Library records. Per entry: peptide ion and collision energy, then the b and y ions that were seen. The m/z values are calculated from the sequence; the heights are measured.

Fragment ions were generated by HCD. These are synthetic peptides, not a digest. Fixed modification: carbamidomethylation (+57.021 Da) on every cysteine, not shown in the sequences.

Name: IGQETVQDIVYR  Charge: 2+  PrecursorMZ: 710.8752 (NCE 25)
171.113=8 <b2>;
175.119=15 <y1>;
299.171=42 <b3>;
338.182=42 <y2>;
428.214=30 <b4>;
437.251=42 <y3>;
529.262=11 <b5>;
550.335=19 <y4>;
625.822=30 <y10++>;
628.330=13 <b6>;
654.333=17 <y11++>;
665.362=43 <y5>;
756.389=8 <b7>;
793.420=100 <y6>;
871.416=9 <b8>;
892.489=55 <y7>;
984.500=6 <b9>;
993.536=81 <y8>;
1083.568=6 <b10>;
1122.579=60 <y9>;
1246.631=2 <b11>;
1250.638=2 <y10>;
1307.659=17 <y11>

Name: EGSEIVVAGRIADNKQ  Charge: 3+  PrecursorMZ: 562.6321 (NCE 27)
147.076=9 <y1>;
187.071=3 <b2>;
274.103=3 <b3>;
275.171=2 <y2>;
389.214=9 <y3>;
403.146=3 <b4>;
451.246=9 <y8++>;
486.765=34 <y9++>;
504.241=2 <y4>;
516.230=2 <b5>;
536.299=57 <y10++>;
575.278=2 <y5>;
585.833=100 <y11++>;
642.375=30 <y12++>;
706.896=6 <y13++>;
750.412=7 <y14++>;
778.923=5 <y15++>;
972.522=3 <y9>;
1071.591=1 <y10>

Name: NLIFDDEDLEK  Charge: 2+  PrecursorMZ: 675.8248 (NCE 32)
147.113=5 <y1>;
228.134=68 <b2>;
276.155=7 <y2>;
341.218=36 <b3>;
389.239=14 <y3>;
504.266=11 <y4>;
633.309=13 <y5>;
748.336=16 <y6>;
863.363=28 <y7>;
1010.431=100 <y8>;
1123.515=54 <y9>

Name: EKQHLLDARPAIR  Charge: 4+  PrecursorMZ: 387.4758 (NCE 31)
175.119=8 <y1>;
228.650=3 <y4++>;
342.219=100 <y6++>;
359.240=1 <y3>;
387.900=2 <y10+++>;
399.733=24 <y7++>;
456.275=39 <y8++>;
512.817=16 <y9++>;
523.262=2 <b4>;
581.346=3 <y10++>

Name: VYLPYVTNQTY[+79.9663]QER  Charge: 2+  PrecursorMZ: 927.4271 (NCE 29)
175.119=3 <y1>;
263.139=67 <b2>;
376.223=4 <b3>;
432.220=4 <y3>;
675.250=5 <y4>;
739.819=100 <y11++>;
776.297=18 <y5>;
796.361=28 <y12++>;
1018.399=22 <y7>;
1119.447=60 <y8>;
1218.515=29 <y9>;
1381.578=11 <y10>;
1478.631=58 <y11>

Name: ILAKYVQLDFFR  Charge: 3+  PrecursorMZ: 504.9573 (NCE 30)
175.119=11 <y1>;
227.175=47 <b2>;
298.213=5 <b3>;
322.187=13 <y2>;
408.753=5 <b7++>;
469.256=55 <y3>;
584.283=81 <y4>;
608.330=46 <y9++>;
643.848=100 <y10++>;
688.439=17 <b6>;
697.367=73 <y5>;
700.390=60 <y11++>;
816.498=12 <b7>;
825.425=49 <y6>;
924.494=66 <y7>;
1087.557=81 <y8>

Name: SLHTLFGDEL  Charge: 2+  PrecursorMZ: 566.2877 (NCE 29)
132.102=100 <y1>;
201.123=3 <b2>;
261.145=11 <y2>;
338.182=28 <b3>;
350.195=3 <b6++>;
376.171=3 <y3>;
378.706=2 <b7++>;
433.193=4 <y4>;
436.219=22 <b8++>;
439.230=40 <b4>;
500.740=8 <b9++>;
552.314=48 <b5>;
580.261=5 <y5>;
699.382=40 <b6>;
756.404=16 <b7>;
871.431=69 <b8>;
931.452=2 <y8>;
1000.473=63 <b9>

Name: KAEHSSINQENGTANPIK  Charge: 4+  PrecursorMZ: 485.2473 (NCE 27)
147.113=22 <y1>;
179.128=5 <y3++>;
185.096=2 <b5+++>;
200.139=1 <b2>;
233.624=5 <b4++>;
260.197=5 <y2>;
277.140=2 <b5++>;
289.815=2 <b8+++>;
320.656=9 <b6++>;
322.192=2 <y6++>;
329.182=3 <b3>;
357.250=58 <y3>;
375.516=2 <b10+++>;
377.198=20 <b7++>;
407.725=2 <y8++>;
432.537=10 <b12+++>;
434.220=76 <b8++>;
466.241=15 <b4>;
471.293=35 <y4>;
472.246=33 <y9++>;
498.249=100 <b9++>;
537.269=3 <y15+++>;
542.330=77 <y5>;
562.770=37 <b10++>;
597.959=2 <b17+++>;
619.792=6 <b11++>;
640.305=13 <b6>;
643.377=25 <y6>;
648.302=7 <b12++>;
700.399=67 <y7>;
753.389=11 <b7>;
814.442=68 <y8>;
867.432=13 <b8>;
943.484=2 <y9>;
995.490=2 <b9>

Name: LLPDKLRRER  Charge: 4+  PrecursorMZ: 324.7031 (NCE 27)
175.119=16 <y1>;
227.175=3 <b2>;
286.519=22 <y6+++>;
324.861=6 <y7+++>;
357.212=100 <y8+++>;
394.907=6 <y9+++>;
429.275=12 <y6++>;
486.789=20 <y7++>;
535.315=9 <y8++>

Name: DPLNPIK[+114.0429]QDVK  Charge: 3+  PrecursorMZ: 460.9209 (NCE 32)
147.113=42 <y1>;
213.087=30 <b2>;
246.181=84 <y2>;
326.171=22 <b3>;
361.208=19 <y3>;
366.206=4 <y5++>;
422.748=1 <y6++>;
440.214=64 <b4>;
471.274=62 <y7++>;
489.267=39 <y4>;
510.777=2 <b8++>;
528.296=8 <y8++>;
537.267=24 <b5>;
568.291=4 <b9++>;
650.351=9 <b6>;
731.405=100 <y5>;
844.489=12 <y6>;
941.541=27 <y7>;
1055.584=3 <y8>

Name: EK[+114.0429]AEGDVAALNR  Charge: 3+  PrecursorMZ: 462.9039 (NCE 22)
175.119=2 <y1>;
201.627=1 <y3++>;
237.145=6 <y4++>;
272.664=16 <y5++>;
289.162=15 <y2>;
322.198=5 <y6++>;
372.188=3 <b2>;
372.662=5 <b6++>;
402.246=52 <y3>;
422.196=14 <b7++>;
443.225=3 <b3>;
457.714=16 <b8++>;
473.283=100 <y4>;
493.233=4 <b9++>;
544.320=86 <y5>;
572.267=2 <b4>;
629.289=1 <b5>;
643.389=4 <y6>;
744.316=62 <b6>;
843.384=36 <b7>;
914.421=9 <b8>;
985.458=3 <b9>

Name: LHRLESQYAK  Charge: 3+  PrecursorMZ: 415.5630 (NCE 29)
147.113=36 <y1>;
204.129=3 <b3++>;
218.150=14 <y2>;
251.150=11 <b2>;
325.193=9 <b5++>;
368.709=4 <b6++>;
381.213=11 <y3>;
407.251=3 <b3>;
432.738=23 <b7++>;
497.769=26 <y8++>;
514.270=8 <b8++>;
549.788=3 <b9++>;
566.299=100 <y9++>;
596.304=6 <y5>;
649.378=2 <b5>;
838.430=2 <y7>;
864.469=17 <b7>

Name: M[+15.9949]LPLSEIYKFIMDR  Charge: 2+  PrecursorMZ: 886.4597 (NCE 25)
175.119=9 <y1>;
261.127=12 <b2>;
290.146=2 <y2>;
358.180=2 <b3>;
421.186=3 <y3>;
471.264=4 <b4>;
534.270=4 <y4>;
558.296=1 <b5>;
651.332=1 <y10++>;
681.339=7 <y5>;
687.338=3 <b6>;
756.400=100 <y12++>;
800.422=3 <b7>;
809.434=5 <y6>;
812.942=2 <y13++>;
963.486=2 <b8>;
972.497=10 <y7>;
1085.581=5 <y8>;
1214.624=5 <y9>;
1238.649=2 <b10>;
1301.656=8 <y10>;
1414.740=2 <y11>;
1511.793=22 <y12>;
1597.800=3 <b13>

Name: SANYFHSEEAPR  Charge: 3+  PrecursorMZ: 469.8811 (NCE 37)
159.076=27 <b2>;
175.119=13 <y1>;
272.172=16 <y2>;
273.119=2 <b3>;
343.209=25 <y3>;
413.196=41 <y7++>;
472.251=23 <y4>;
486.730=6 <y8++>;
568.262=3 <y9++>;
601.294=21 <y5>;
617.262=3 <b11++>;
625.283=3 <y10++>;
688.326=100 <y6>;
825.385=59 <y7>;
972.453=22 <y8>